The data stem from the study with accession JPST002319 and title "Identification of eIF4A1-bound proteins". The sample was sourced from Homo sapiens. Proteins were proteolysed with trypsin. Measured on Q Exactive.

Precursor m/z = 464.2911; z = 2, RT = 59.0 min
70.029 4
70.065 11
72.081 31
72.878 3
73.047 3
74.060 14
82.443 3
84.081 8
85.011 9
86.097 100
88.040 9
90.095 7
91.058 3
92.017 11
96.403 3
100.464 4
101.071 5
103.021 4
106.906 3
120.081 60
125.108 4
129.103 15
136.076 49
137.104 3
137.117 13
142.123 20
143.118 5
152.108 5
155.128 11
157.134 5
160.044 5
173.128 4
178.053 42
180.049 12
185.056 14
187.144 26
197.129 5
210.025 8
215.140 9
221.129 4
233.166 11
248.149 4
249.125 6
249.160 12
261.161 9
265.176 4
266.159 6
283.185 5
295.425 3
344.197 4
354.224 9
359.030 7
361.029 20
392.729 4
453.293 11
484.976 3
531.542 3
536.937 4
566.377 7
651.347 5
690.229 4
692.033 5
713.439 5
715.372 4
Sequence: LTFLVAQK(+8) (0.95)
Precursor error: -0.4 ppm | Source protein: Acetyl-CoA carboxylase 1 (ACACA, Q13085) | Organism: Homo sapiens
Fragment assignments: y1 at 155.128 | y2 at 283.185 | y3 at 354.224 | y4 at 453.293 | y5 at 566.377 | b2 at 215.140 | y1-H2O at 137.117 | y2-H2O at 265.176 | y2-NH3 at 266.159 | b2-H2O at 197.129 | b3-H2O at 344.197 | a2 at 187.144 | internal TF-CO at 221.129 | internal FL-CO at 233.166 | internal TF at 249.125 | internal FL at 261.161 | Imm-V at 72.081 | Imm-T at 74.060 | Imm-L/I at 86.097 | Imm-Q at 101.071 | Imm-F at 120.081